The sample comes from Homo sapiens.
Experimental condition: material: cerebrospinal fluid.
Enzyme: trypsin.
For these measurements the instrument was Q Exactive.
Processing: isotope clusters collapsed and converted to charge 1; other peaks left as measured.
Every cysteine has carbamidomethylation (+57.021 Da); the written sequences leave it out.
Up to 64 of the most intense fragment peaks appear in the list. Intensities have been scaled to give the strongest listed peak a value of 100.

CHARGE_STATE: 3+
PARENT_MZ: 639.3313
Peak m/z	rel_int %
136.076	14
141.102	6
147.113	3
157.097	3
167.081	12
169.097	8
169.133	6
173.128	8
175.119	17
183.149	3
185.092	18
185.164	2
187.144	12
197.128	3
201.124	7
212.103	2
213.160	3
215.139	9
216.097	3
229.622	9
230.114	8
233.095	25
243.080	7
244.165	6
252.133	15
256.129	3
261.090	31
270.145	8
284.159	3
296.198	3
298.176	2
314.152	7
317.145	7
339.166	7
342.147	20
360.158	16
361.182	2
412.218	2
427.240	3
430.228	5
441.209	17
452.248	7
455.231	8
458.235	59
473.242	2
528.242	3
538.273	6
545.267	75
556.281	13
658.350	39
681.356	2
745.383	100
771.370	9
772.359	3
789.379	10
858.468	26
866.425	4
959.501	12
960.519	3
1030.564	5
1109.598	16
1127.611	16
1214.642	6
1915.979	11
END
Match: EIVMTQSPATLSLSPGER
Reliability: 99%
Modifications: none | Formula: C81H138N22O29S | Explained intensity: 76% | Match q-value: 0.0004 | Protein match: Immunoglobulin kappa variable 3D-7 (IGKV3D-7, A0A0C4DH55) | Protein positions: 24-41 | Taxon: Homo sapiens | Neutral mass: 1914.972 Da | Termini: one end was not made by the enzyme | Residues whose order the peaks leave open: E1-M4, T5-Q6, P8-T10, G16-E17
Peak identities: int. PA-CO (141.102), int. SP-CO (157.097), int. SP-H2O (167.081), int. PA (169.097), int. LS-CO (173.128), y1 (175.119), int. SP (185.092), int. IV-CO (185.164), int. LS (201.124), int. TQ-H2O (212.103), int. IV (213.160), a2 (215.139), int. QS (216.097), y4^2 (229.622), int. TQ (230.114), int. MT (233.095), int. PAT-H2O (252.133), int. SPA (256.129), int. PAT (270.145), int. LSP (298.176), int. TQS (317.145), y3 (361.182), y4-NH3 (441.209), b4-H2O (455.231), y4 (458.235), b4 (473.242), y5-NH3 (528.242), y5 (545.267), b5-H2O (556.281), y6 (658.350), y7 (745.383), b7-H2O (771.370), b7-NH3 (772.359), b7 (789.379), y8 (858.468), y11-H2O (1109.598), y11 (1127.611), y12 (1214.642), prec (1915.979)